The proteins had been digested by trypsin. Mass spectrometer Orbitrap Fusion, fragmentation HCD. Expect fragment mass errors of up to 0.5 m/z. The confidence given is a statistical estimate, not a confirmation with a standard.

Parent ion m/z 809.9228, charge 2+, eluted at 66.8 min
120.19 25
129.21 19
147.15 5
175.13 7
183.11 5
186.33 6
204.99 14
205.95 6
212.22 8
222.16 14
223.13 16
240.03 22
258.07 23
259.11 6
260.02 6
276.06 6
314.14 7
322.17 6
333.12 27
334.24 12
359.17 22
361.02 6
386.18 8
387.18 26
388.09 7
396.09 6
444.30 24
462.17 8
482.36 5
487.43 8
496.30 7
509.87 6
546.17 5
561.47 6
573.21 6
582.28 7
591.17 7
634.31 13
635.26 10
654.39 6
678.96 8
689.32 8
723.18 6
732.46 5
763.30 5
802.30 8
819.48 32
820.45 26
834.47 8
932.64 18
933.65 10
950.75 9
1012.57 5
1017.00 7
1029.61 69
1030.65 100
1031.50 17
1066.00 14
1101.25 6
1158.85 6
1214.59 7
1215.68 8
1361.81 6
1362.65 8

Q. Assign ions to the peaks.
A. 175.13 y1 +R, 359.17 y3 +AL, 487.43 y4 +Q, 634.31 y5 +F, 819.48 y7 +GQ, 932.64 y8 +I, 1029.61 y9 +P, 1214.59 y11 +GQ, 1361.81 y12 +F, 258.07 b2 +EQ, 462.17 b4 +FG, 1012.57 y9-NH3, 240.03 b2-H2O, 387.18 b3-H2O, 444.30 b4-H2O, 573.21 b5-NH3, 120.19 immonium F, 933.65 y8 iso1

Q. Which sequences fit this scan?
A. EQFGQPIGQFQALR
Estimated confidence: 0.99

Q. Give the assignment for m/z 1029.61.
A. Ion: y9. m/z: 1029.61. Corresponds to the last 9 residues (PIGQFQALR), charge 1+.

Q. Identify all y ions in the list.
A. y1, y3, y4, y5, y7, y8, y9, y11 and y12.